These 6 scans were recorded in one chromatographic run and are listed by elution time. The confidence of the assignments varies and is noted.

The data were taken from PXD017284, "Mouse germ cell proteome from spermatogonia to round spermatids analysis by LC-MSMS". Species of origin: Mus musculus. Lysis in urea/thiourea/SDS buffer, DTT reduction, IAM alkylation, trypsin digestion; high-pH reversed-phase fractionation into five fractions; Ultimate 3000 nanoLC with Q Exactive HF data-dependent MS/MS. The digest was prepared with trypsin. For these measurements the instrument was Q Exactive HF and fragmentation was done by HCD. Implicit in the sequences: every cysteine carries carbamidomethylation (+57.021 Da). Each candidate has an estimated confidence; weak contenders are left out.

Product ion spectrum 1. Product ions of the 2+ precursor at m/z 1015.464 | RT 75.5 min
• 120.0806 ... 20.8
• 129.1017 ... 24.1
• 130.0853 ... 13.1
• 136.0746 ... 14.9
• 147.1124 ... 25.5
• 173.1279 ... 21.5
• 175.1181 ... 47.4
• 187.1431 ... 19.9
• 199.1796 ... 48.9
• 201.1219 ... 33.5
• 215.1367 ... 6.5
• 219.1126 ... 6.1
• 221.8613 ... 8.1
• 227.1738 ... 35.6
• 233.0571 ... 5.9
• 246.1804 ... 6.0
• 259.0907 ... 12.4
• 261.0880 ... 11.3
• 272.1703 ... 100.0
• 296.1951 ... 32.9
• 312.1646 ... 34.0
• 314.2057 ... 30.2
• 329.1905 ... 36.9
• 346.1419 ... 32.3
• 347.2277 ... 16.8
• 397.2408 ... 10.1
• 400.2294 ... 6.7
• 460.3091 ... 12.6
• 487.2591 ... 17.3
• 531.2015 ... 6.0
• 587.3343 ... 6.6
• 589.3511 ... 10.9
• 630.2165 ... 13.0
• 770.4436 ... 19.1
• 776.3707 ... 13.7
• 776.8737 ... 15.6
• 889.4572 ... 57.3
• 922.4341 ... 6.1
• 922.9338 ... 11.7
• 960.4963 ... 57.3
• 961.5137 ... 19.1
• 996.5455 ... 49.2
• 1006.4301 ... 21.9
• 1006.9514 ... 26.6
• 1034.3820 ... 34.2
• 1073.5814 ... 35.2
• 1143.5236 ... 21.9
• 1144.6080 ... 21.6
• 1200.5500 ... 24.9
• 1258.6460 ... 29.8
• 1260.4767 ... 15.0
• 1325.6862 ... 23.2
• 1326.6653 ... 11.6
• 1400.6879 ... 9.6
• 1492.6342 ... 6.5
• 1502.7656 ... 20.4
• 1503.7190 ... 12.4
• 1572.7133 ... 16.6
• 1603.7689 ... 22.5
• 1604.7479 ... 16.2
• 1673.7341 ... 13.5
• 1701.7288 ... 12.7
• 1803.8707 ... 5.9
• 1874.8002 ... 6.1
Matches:
* AFMEEFGAEPELAVSAPGR with a sodium ion in place of a proton (+21.982 Da); the site is not settled (toss-up)
Interpreted peaks:
• 120.0806 ... 20.8 [imm. F]
• 129.1017 ... 24.1 [none]
• 130.0853 ... 13.1 [none]
• 136.0746 ... 14.9 [none]
• 147.1124 ... 25.5 [none]
• 173.1279 ... 21.5 [none]
• 175.1181 ... 47.4 [y1]
• 187.1431 ... 19.9 [none]
• 199.1796 ... 48.9 [none]
• 201.1219 ... 33.5 [none]
• 215.1367 ... 6.5 [none]
• 219.1126 ... 6.1 [b2]
• 221.8613 ... 8.1 [none]
• 227.1738 ... 35.6 [none]
• 233.0571 ... 5.9 [none]
• 246.1804 ... 6.0 [none]
• 259.0907 ... 12.4 [none]
• 261.0880 ... 11.3 [none]
• 272.1703 ... 100.0 [none]
• 296.1951 ... 32.9 [none]
• 312.1646 ... 34.0 [y3-NH3]
• 314.2057 ... 30.2 [none]
• 329.1905 ... 36.9 [y3]
• 346.1419 ... 32.3 [none]
• 347.2277 ... 16.8 [none]
• 397.2408 ... 10.1 [none]
• 400.2294 ... 6.7 [y4]
• 460.3091 ... 12.6 [none]
• 487.2591 ... 17.3 [y5]
• 531.2015 ... 6.0 [none]
• 587.3343 ... 6.6 [none]
• 589.3511 ... 10.9 [none]
• 630.2165 ... 13.0 [b5]
• 770.4436 ... 19.1 [y8]
• 776.3707 ... 13.7 [none]
• 776.8737 ... 15.6 [none]
• 889.4572 ... 57.3 [none]
• 922.4341 ... 6.1 [none]
• 922.9338 ... 11.7 [none]
• 960.4963 ... 57.3 [none]
• 961.5137 ... 19.1 [none]
• 996.5455 ... 49.2 [y10]
• 1006.4301 ... 21.9 [none]
• 1006.9514 ... 26.6 [p-NH3 2+]
• 1034.3820 ... 34.2 [b9]
• 1073.5814 ... 35.2 [none]
• 1143.5236 ... 21.9 [none]
• 1144.6080 ... 21.6 [none]
• 1200.5500 ... 24.9 [none]
• 1258.6460 ... 29.8 [none]
• 1260.4767 ... 15.0 [b11]
• 1325.6862 ... 23.2 [none]
• 1326.6653 ... 11.6 [none]
• 1400.6879 ... 9.6 [none]
• 1492.6342 ... 6.5 [none]
• 1502.7656 ... 20.4 [none]
• 1503.7190 ... 12.4 [none]
• 1572.7133 ... 16.6 [none]
• 1603.7689 ... 22.5 [none]
• 1604.7479 ... 16.2 [none]
• 1673.7341 ... 13.5 [a16]
• 1701.7288 ... 12.7 [b16]
• 1803.8707 ... 5.9 [none]
• 1874.8002 ... 6.1 [none]

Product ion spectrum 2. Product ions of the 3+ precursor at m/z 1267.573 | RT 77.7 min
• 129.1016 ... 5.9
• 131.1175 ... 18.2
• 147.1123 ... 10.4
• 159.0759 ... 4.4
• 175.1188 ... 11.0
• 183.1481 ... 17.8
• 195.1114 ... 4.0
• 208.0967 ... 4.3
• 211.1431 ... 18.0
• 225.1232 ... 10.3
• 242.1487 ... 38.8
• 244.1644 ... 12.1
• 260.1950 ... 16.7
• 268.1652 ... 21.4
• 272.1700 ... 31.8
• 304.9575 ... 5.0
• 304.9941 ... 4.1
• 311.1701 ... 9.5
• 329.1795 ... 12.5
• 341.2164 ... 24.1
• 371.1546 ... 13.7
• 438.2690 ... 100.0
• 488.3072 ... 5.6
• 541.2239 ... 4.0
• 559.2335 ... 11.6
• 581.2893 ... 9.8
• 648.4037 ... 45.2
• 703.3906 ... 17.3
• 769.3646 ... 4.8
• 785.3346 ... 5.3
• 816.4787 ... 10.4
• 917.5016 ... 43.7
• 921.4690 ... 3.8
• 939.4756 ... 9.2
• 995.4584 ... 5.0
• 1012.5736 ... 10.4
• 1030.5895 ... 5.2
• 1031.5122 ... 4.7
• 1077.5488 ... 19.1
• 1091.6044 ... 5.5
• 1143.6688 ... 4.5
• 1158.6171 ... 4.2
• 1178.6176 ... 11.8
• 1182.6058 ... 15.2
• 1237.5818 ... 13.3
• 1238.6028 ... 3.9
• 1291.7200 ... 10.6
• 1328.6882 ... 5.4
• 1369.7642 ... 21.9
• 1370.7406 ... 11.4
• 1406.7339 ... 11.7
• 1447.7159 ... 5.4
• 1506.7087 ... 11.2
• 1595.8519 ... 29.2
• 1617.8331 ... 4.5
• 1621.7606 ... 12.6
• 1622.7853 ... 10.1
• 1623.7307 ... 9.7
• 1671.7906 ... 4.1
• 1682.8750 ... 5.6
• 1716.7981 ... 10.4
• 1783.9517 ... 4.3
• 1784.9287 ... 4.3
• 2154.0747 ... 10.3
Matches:
* LQSASGTDAQGMASEHSSMESSDVDLSFQLSQLDLK via the M+1 peak (very likely)
PTMs: none
Formula: C156H251N43O63S2
Interpreted peaks:
• 129.1016 ... 5.9 [y1-H2O]
• 131.1175 ... 18.2 [none]
• 147.1123 ... 10.4 [y1]
• 159.0759 ... 4.4 [none]
• 175.1188 ... 11.0 [none]
• 183.1481 ... 17.8 [none]
• 195.1114 ... 4.0 [none]
• 208.0967 ... 4.3 [none]
• 211.1431 ... 18.0 [none]
• 225.1232 ... 10.3 [b2-NH3]
• 242.1487 ... 38.8 [b2]
• 244.1644 ... 12.1 [none]
• 260.1950 ... 16.7 [y2]
• 268.1652 ... 21.4 [none]
• 272.1700 ... 31.8 [none]
• 304.9575 ... 5.0 [none]
• 304.9941 ... 4.1 [none]
• 311.1701 ... 9.5 [b3-H2O]
• 329.1795 ... 12.5 [b3]
• 341.2164 ... 24.1 [none]
• 371.1546 ... 13.7 [none]
• 438.2690 ... 100.0 [none]
• 488.3072 ... 5.6 [y4]
• 541.2239 ... 4.0 [none]
• 559.2335 ... 11.6 [none]
• 581.2893 ... 9.8 [none]
• 648.4037 ... 45.2 [none]
• 703.3906 ... 17.3 [y6]
• 769.3646 ... 4.8 [none]
• 785.3346 ... 5.3 [none]
• 816.4787 ... 10.4 [y7]
• 917.5016 ... 43.7 [none]
• 921.4690 ... 3.8 [none]
• 939.4756 ... 9.2 [none]
• 995.4584 ... 5.0 [none]
• 1012.5736 ... 10.4 [none]
• 1030.5895 ... 5.2 [none]
• 1031.5122 ... 4.7 [none]
• 1077.5488 ... 19.1 [none]
• 1091.6044 ... 5.5 [y9]
• 1143.6688 ... 4.5 [none]
• 1158.6171 ... 4.2 [none]
• 1178.6176 ... 11.8 [none]
• 1182.6058 ... 15.2 [none]
• 1237.5818 ... 13.3 [none]
• 1238.6028 ... 3.9 [none]
• 1291.7200 ... 10.6 [y11]
• 1328.6882 ... 5.4 [none]
• 1369.7642 ... 21.9 [none]
• 1370.7406 ... 11.4 [none]
• 1406.7339 ... 11.7 [y12]
• 1447.7159 ... 5.4 [none]
• 1506.7087 ... 11.2 [none]
• 1595.8519 ... 29.2 [none]
• 1617.8331 ... 4.5 [none]
• 1621.7606 ... 12.6 [none]
• 1622.7853 ... 10.1 [none]
• 1623.7307 ... 9.7 [none]
• 1671.7906 ... 4.1 [none]
• 1682.8750 ... 5.6 [none]
• 1716.7981 ... 10.4 [none]
• 1783.9517 ... 4.3 [none]
• 1784.9287 ... 4.3 [none]
• 2154.0747 ... 10.3 [none]

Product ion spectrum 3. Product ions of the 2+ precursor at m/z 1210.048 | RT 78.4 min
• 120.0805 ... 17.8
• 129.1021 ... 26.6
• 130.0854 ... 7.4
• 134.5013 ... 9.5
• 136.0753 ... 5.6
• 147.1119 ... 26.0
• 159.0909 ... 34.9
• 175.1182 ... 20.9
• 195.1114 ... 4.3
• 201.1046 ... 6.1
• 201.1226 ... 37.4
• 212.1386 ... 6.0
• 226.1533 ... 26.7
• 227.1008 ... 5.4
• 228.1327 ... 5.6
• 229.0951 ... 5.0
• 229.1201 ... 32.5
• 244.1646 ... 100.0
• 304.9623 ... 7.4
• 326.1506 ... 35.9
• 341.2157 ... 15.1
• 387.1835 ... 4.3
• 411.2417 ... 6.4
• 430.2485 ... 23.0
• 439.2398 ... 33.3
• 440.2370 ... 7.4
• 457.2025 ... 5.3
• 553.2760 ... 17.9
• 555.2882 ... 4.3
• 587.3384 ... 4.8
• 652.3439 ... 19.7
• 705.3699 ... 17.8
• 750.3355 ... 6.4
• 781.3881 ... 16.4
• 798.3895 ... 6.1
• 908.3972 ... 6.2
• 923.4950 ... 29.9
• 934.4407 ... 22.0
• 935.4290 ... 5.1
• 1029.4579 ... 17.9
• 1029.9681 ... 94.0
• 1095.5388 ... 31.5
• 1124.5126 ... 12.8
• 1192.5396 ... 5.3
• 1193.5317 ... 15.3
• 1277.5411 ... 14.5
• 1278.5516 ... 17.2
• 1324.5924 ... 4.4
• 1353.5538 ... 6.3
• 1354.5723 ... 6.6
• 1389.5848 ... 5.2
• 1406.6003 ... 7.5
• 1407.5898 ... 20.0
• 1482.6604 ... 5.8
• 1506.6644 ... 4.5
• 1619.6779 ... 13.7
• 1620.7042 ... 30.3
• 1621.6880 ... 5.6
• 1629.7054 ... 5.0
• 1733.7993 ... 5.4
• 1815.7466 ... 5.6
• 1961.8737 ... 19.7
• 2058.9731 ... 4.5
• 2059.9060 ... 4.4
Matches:
* EVMPPMINVEGGN[Deamidated]DGGDQFWPK via the M+1 peak (toss-up)
* EVMPPMINVEGGNDGGDQFWPK via the M+2 peak (long shot)
* EVMPPMIN[Deamidated]VEGGNDGGDQFWPK via the M+1 peak (long shot)
Interpreted peaks for the first candidate:
• 120.0805 ... 17.8 [imm. F]
• 129.1021 ... 26.6 [y1-H2O]
• 130.0854 ... 7.4 [y1-NH3]
• 134.5013 ... 9.5 [none]
• 136.0753 ... 5.6 [none]
• 147.1119 ... 26.0 [y1]
• 159.0909 ... 34.9 [imm. W]
• 175.1182 ... 20.9 [none]
• 195.1114 ... 4.3 [internal-PP]
• 201.1046 ... 6.1 [none]
• 201.1226 ... 37.4 [a2]
• 212.1386 ... 6.0 [none]
• 226.1533 ... 26.7 [none]
• 227.1008 ... 5.4 [none]
• 228.1327 ... 5.6 [internal-IN]
• 229.0951 ... 5.0 [none]
• 229.1201 ... 32.5 [b2]
• 244.1646 ... 100.0 [y2]
• 304.9623 ... 7.4 [none]
• 326.1506 ... 35.9 [none]
• 341.2157 ... 15.1 [none]
• 387.1835 ... 4.3 [none]
• 411.2417 ... 6.4 [none]
• 430.2485 ... 23.0 [y3]
• 439.2398 ... 33.3 [internal-PPMI]
• 440.2370 ... 7.4 [none]
• 457.2025 ... 5.3 [b4]
• 553.2760 ... 17.9 [none]
• 555.2882 ... 4.3 [none]
• 587.3384 ... 4.8 [none]
• 652.3439 ... 19.7 [none]
• 705.3699 ... 17.8 [y5]
• 750.3355 ... 6.4 [none]
• 781.3881 ... 16.4 [none]
• 798.3895 ... 6.1 [b7]
• 908.3972 ... 6.2 [none]
• 923.4950 ... 29.9 [none]
• 934.4407 ... 22.0 [y8]
• 935.4290 ... 5.1 [none]
• 1029.4579 ... 17.9 [none]
• 1029.9681 ... 94.0 [y19 2+]
• 1095.5388 ... 31.5 [none]
• 1124.5126 ... 12.8 [none]
• 1192.5396 ... 5.3 [none]
• 1193.5317 ... 15.3 [none]
• 1277.5411 ... 14.5 [none]
• 1278.5516 ... 17.2 [y12]
• 1324.5924 ... 4.4 [none]
• 1353.5538 ... 6.3 [none]
• 1354.5723 ... 6.6 [none]
• 1389.5848 ... 5.2 [y13-H2O]
• 1406.6003 ... 7.5 [none]
• 1407.5898 ... 20.0 [y13]
• 1482.6604 ... 5.8 [none]
• 1506.6644 ... 4.5 [y14]
• 1619.6779 ... 13.7 [none]
• 1620.7042 ... 30.3 [y15]
• 1621.6880 ... 5.6 [none]
• 1629.7054 ... 5.0 [none]
• 1733.7993 ... 5.4 [y16]
• 1815.7466 ... 5.6 [none]
• 1961.8737 ... 19.7 [y18]
• 2058.9731 ... 4.5 [none]
• 2059.9060 ... 4.4 [none]

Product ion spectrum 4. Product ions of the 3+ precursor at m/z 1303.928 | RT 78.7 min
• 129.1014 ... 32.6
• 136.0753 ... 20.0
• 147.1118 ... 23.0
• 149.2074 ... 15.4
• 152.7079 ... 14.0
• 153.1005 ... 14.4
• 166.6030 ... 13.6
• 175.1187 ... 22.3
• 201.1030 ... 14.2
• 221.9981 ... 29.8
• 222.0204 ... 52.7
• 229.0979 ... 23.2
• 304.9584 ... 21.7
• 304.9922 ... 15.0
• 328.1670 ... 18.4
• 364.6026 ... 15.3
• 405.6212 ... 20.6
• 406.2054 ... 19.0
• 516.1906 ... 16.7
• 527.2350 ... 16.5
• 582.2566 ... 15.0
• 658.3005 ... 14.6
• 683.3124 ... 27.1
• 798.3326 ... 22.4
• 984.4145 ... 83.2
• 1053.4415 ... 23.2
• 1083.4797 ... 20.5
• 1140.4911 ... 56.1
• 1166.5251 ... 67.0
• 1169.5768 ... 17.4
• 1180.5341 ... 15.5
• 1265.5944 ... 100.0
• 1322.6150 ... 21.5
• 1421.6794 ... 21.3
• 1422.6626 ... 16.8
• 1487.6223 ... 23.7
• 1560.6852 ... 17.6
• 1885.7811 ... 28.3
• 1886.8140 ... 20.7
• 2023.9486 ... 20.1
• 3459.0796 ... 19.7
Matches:
* VQAEHSESGQLVGVDLSTGEPMVAAEM[Oxidation]GVWDNYCVK via the M+1 peak (likely)
* VQAEHSESGQLVGVDLSTGEPM[Oxidation]VAAEMGVWDNYCVK via the M+1 peak (long shot)
Interpreted peaks for the first candidate:
• 129.1014 ... 32.6 [y1-H2O]
• 136.0753 ... 20.0 [imm. Y]
• 147.1118 ... 23.0 [y1]
• 149.2074 ... 15.4 [none]
• 152.7079 ... 14.0 [none]
• 153.1005 ... 14.4 [none]
• 166.6030 ... 13.6 [none]
• 175.1187 ... 22.3 [none]
• 201.1030 ... 14.2 [internal-PM-CO]
• 221.9981 ... 29.8 [none]
• 222.0204 ... 52.7 [none]
• 229.0979 ... 23.2 [internal-PM]
• 304.9584 ... 21.7 [none]
• 304.9922 ... 15.0 [none]
• 328.1670 ... 18.4 [internal-PMV]
• 364.6026 ... 15.3 [none]
• 405.6212 ... 20.6 [none]
• 406.2054 ... 19.0 [y3]
• 516.1906 ... 16.7 [none]
• 527.2350 ... 16.5 [b10 2+]
• 582.2566 ... 15.0 [none]
• 658.3005 ... 14.6 [none]
• 683.3124 ... 27.1 [y5]
• 798.3326 ... 22.4 [y6]
• 984.4145 ... 83.2 [y7]
• 1053.4415 ... 23.2 [b10]
• 1083.4797 ... 20.5 [y8]
• 1140.4911 ... 56.1 [y9]
• 1166.5251 ... 67.0 [b11]
• 1169.5768 ... 17.4 [none]
• 1180.5341 ... 15.5 [none]
• 1265.5944 ... 100.0 [b12]
• 1322.6150 ... 21.5 [b13]
• 1421.6794 ... 21.3 [b14]
• 1422.6626 ... 16.8 [none]
• 1487.6223 ... 23.7 [y12]
• 1560.6852 ... 17.6 [none]
• 1885.7811 ... 28.3 [y16]
• 1886.8140 ... 20.7 [none]
• 2023.9486 ... 20.1 [b20]
• 3459.0796 ... 19.7 [none]

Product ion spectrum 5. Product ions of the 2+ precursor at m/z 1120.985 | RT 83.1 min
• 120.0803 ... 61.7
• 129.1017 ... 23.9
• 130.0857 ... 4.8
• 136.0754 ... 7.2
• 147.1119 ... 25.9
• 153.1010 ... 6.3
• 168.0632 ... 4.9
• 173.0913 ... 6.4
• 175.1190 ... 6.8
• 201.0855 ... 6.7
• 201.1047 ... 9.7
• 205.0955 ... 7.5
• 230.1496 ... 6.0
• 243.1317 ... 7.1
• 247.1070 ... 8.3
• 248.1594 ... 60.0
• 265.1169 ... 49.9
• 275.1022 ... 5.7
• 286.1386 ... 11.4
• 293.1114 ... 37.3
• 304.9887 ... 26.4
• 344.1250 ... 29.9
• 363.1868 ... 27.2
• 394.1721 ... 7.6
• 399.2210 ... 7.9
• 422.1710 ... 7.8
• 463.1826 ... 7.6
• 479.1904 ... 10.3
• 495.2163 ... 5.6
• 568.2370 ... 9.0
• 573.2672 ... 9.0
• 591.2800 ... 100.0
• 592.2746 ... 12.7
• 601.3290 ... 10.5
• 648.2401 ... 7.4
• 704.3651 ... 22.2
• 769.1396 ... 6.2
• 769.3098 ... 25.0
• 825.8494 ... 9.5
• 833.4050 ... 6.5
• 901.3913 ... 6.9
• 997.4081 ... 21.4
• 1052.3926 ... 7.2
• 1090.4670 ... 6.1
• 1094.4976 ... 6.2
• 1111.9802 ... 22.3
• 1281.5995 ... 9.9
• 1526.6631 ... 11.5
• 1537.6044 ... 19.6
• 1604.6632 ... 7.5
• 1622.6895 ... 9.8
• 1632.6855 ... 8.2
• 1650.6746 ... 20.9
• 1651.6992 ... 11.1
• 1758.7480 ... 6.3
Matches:
* EYFGAFGEIENIELPMDTK with a calcium ion in place of two protons (+37.947 Da); the site is not settled (very likely)
Interpreted peaks:
• 120.0803 ... 61.7 [imm. F]
• 129.1017 ... 23.9 [y1-H2O]
• 130.0857 ... 4.8 [y1-NH3]
• 136.0754 ... 7.2 [imm. Y]
• 147.1119 ... 25.9 [y1]
• 153.1010 ... 6.3 [none]
• 168.0632 ... 4.9 [none]
• 173.0913 ... 6.4 [none]
• 175.1190 ... 6.8 [none]
• 201.0855 ... 6.7 [none]
• 201.1047 ... 9.7 [none]
• 205.0955 ... 7.5 [internal-FG]
• 230.1496 ... 6.0 [y2-H2O]
• 243.1317 ... 7.1 [internal-IE]
• 247.1070 ... 8.3 [none]
• 248.1594 ... 60.0 [y2]
• 265.1169 ... 49.9 [a2]
• 275.1022 ... 5.7 [b2-H2O]
• 286.1386 ... 11.4 [none]
• 293.1114 ... 37.3 [b2]
• 304.9887 ... 26.4 [none]
• 344.1250 ... 29.9 [internal-PMD]
• 363.1868 ... 27.2 [y3]
• 394.1721 ... 7.6 [none]
• 399.2210 ... 7.9 [none]
• 422.1710 ... 7.8 [b3-H2O]
• 463.1826 ... 7.6 [none]
• 479.1904 ... 10.3 [b4-H2O]
• 495.2163 ... 5.6 [none]
• 568.2370 ... 9.0 [b5]
• 573.2672 ... 9.0 [y5-H2O]
• 591.2800 ... 100.0 [y5]
• 592.2746 ... 12.7 [none]
• 601.3290 ... 10.5 [none]
• 648.2401 ... 7.4 [none]
• 704.3651 ... 22.2 [y6]
• 769.1396 ... 6.2 [none]
• 769.3098 ... 25.0 [none]
• 825.8494 ... 9.5 [none]
• 833.4050 ... 6.5 [y7]
• 901.3913 ... 6.9 [y16 2+]
• 997.4081 ... 21.4 [none]
• 1052.3926 ... 7.2 [b9]
• 1090.4670 ... 6.1 [none]
• 1094.4976 ... 6.2 [none]
• 1111.9802 ... 22.3 [p-H2O 2+]
• 1281.5995 ... 9.9 [none]
• 1526.6631 ... 11.5 [y13]
• 1537.6044 ... 19.6 [b13]
• 1604.6632 ... 7.5 [none]
• 1622.6895 ... 9.8 [a14]
• 1632.6855 ... 8.2 [b14-H2O]
• 1650.6746 ... 20.9 [b14]
• 1651.6992 ... 11.1 [none]
• 1758.7480 ... 6.3 [none]

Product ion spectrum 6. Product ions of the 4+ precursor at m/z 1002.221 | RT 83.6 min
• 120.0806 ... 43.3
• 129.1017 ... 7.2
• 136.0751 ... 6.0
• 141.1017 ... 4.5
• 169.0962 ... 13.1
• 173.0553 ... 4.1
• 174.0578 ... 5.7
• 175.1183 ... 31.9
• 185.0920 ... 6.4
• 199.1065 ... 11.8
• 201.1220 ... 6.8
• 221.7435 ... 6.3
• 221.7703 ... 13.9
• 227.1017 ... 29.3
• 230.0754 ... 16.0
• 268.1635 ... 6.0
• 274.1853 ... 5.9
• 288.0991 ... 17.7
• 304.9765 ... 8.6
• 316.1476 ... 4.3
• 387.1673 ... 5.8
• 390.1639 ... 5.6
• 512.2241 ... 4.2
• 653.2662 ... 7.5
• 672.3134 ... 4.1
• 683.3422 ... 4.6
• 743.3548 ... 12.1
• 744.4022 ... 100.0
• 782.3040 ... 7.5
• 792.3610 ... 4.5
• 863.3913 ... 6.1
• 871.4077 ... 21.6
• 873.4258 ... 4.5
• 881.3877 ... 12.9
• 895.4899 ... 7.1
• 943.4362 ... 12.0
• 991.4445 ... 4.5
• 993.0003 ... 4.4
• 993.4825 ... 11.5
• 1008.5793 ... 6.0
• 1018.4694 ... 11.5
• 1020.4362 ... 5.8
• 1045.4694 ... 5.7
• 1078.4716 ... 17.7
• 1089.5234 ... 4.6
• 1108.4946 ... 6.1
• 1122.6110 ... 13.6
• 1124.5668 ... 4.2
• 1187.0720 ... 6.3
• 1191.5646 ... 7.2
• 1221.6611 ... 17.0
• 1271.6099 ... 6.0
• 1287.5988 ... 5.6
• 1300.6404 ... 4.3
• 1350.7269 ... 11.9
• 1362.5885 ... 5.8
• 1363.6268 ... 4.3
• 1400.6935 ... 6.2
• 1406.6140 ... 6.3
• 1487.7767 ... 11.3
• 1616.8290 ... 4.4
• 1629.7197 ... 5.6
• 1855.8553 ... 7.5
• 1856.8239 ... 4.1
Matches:
* KEVEDAAQFATTDPEPAVEDIANYLYHQDPPFEVR via the M+1 peak (very likely)
PTMs: none
Formula: C179H262N44O61
Interpreted peaks:
• 120.0806 ... 43.3 [imm. F]
• 129.1017 ... 7.2 [none]
• 136.0751 ... 6.0 [imm. Y]
• 141.1017 ... 4.5 [none]
• 169.0962 ... 13.1 [none]
• 173.0553 ... 4.1 [none]
• 174.0578 ... 5.7 [none]
• 175.1183 ... 31.9 [y1]
• 185.0920 ... 6.4 [none]
• 199.1065 ... 11.8 [none]
• 201.1220 ... 6.8 [none]
• 221.7435 ... 6.3 [none]
• 221.7703 ... 13.9 [none]
• 227.1017 ... 29.3 [none]
• 230.0754 ... 16.0 [none]
• 268.1635 ... 6.0 [internal-PAV]
• 274.1853 ... 5.9 [y2]
• 288.0991 ... 17.7 [none]
• 304.9765 ... 8.6 [none]
• 316.1476 ... 4.3 [none]
• 387.1673 ... 5.8 [none]
• 390.1639 ... 5.6 [none]
• 512.2241 ... 4.2 [none]
• 653.2662 ... 7.5 [none]
• 672.3134 ... 4.1 [b6]
• 683.3422 ... 4.6 [none]
• 743.3548 ... 12.1 [b7]
• 744.4022 ... 100.0 [y6]
• 782.3040 ... 7.5 [none]
• 792.3610 ... 4.5 [none]
• 863.3913 ... 6.1 [none]
• 871.4077 ... 21.6 [b8]
• 873.4258 ... 4.5 [none]
• 881.3877 ... 12.9 [none]
• 895.4899 ... 7.1 [none]
• 943.4362 ... 12.0 [none]
• 991.4445 ... 4.5 [none]
• 993.0003 ... 4.4 [none]
• 993.4825 ... 11.5 [none]
• 1008.5793 ... 6.0 [none]
• 1018.4694 ... 11.5 [b9]
• 1020.4362 ... 5.8 [none]
• 1045.4694 ... 5.7 [none]
• 1078.4716 ... 17.7 [none]
• 1089.5234 ... 4.6 [b10]
• 1108.4946 ... 6.1 [none]
• 1122.6110 ... 13.6 [none]
• 1124.5668 ... 4.2 [y9]
• 1187.0720 ... 6.3 [y20 2+]
• 1191.5646 ... 7.2 [none]
• 1221.6611 ... 17.0 [none]
• 1271.6099 ... 6.0 [none]
• 1287.5988 ... 5.6 [y10]
• 1300.6404 ... 4.3 [none]
• 1350.7269 ... 11.9 [none]
• 1362.5885 ... 5.8 [none]
• 1363.6268 ... 4.3 [none]
• 1400.6935 ... 6.2 [y11]
• 1406.6140 ... 6.3 [none]
• 1487.7767 ... 11.3 [none]
• 1616.8290 ... 4.4 [none]
• 1629.7197 ... 5.6 [none]
• 1855.8553 ... 7.5 [none]
• 1856.8239 ... 4.1 [none]